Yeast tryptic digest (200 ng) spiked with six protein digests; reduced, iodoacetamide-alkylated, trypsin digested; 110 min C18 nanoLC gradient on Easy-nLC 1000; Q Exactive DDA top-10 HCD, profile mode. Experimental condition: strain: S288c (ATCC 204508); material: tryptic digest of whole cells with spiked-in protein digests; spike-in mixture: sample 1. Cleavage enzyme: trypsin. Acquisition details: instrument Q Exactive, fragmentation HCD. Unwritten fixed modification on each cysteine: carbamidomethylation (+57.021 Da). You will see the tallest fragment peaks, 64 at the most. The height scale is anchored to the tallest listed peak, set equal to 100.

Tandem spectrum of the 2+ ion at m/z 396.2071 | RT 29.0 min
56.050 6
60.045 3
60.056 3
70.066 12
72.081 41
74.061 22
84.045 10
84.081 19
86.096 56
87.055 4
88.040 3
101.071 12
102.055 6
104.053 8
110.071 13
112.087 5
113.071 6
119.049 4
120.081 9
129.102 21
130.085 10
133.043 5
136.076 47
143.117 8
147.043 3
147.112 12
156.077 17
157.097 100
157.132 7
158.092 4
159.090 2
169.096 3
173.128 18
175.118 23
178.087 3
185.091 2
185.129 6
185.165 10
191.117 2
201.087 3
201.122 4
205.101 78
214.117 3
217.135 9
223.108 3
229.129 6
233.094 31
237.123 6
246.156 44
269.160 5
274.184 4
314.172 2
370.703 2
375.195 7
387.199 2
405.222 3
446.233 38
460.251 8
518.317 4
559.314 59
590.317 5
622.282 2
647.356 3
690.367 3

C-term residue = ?
That is arginine (R).

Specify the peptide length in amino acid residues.
It has 7 residues.

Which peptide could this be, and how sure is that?
TMIAEAR 99%

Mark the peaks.
  175.118 y(1)
  246.156 y(2)
  375.195 y(3)
  446.233 y(4)
  559.314 y(5)
  690.367 y(6)
  233.094 b(2)
  158.092 y(1)-NH3
  229.129 y(2)-NH3
  74.061 a(1)
  205.101 a(2)
  387.199 parent-H2O^2
  157.132 internal IA-CO
  185.129 internal IA
  201.087 internal AE
  84.045 imm E-H2O
  86.096 imm L/I
  102.055 imm E
  104.053 imm M
  112.087 imm R-NH3

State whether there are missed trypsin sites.
No, none.

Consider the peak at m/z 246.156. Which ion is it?
m/z: 246.156 | Ion: y(2) | Description: the last 2 residues (AR), charge 1+

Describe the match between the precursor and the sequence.
Using the theoretical m/z of 396.2076, one obtains an error of -1.4 ppm.

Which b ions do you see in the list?
b2.